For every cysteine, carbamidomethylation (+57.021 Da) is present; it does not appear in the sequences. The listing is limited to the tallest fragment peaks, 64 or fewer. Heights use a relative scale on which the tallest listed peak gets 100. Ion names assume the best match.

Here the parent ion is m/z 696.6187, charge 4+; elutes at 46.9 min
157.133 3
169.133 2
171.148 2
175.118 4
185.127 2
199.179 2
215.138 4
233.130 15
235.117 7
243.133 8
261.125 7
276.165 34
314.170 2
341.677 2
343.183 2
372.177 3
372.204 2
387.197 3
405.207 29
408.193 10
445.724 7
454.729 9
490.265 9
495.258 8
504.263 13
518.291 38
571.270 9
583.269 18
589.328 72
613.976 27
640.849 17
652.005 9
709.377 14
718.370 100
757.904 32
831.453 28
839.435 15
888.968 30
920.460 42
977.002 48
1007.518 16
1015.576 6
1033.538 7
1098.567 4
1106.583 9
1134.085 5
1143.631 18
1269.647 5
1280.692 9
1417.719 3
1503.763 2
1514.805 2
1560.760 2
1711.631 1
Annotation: 175.118 -> y1 +R, 276.165 -> y2 +T, 405.207 -> y3 +E, 518.291 -> y4 +I, 589.328 -> y5 +A, 718.370 -> y6 +E, 831.453 -> y7 +I, 1015.576 -> y9 +AL, 1143.631 -> y11 +GA, 1280.692 -> y12 +H, 640.849 -> y12^2, 709.377 -> y13^2 +H, 1514.805 -> y14 +P, 757.904 -> y14^2, 839.435 -> y15^2 +Y, 888.968 -> y16^2 +V, 261.125 -> b2 +M[Oxidation]I, 408.193 -> b3 +F, 454.729 -> b8^2, 1007.518 -> b9 +V, 504.263 -> b9^2, 1106.583 -> b10 +V, 1269.647 -> b11 +Y, 1503.763 -> b13 +PH, 920.460 -> b17^2, 613.976 -> b17^3, 977.002 -> b18^2 +L, 1033.538 -> b19^2 +I, 387.197 -> y3-H2O, 445.724 -> b8-H2O^2, 495.258 -> b9-H2O^2, 233.130 -> a2, 157.133 -> AL-CO internal, 185.127 -> AL internal, 215.138 -> IE-CO internal, 235.117 -> PH internal, 243.133 -> IE internal, 314.170 -> IEA internal, 372.177 -> PHH internal, 571.270 -> PHHGAA internal
Best match: M[Oxidation]IFKVGDTVVYPHHGAALIEAIETR
Est. probability: 0.99
Precursor error: -0.7 ppm
Bond coverage: 18 of 24
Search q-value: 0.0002
Species: Mycolicibacterium smegmatis

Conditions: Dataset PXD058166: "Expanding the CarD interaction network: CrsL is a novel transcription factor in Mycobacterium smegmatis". Species sampled: Mycolicibacterium smegmatis. The digestion used trypsin. Fragmentation was carried out by HCD, with Orbitrap Fusion Lumos as the instrument.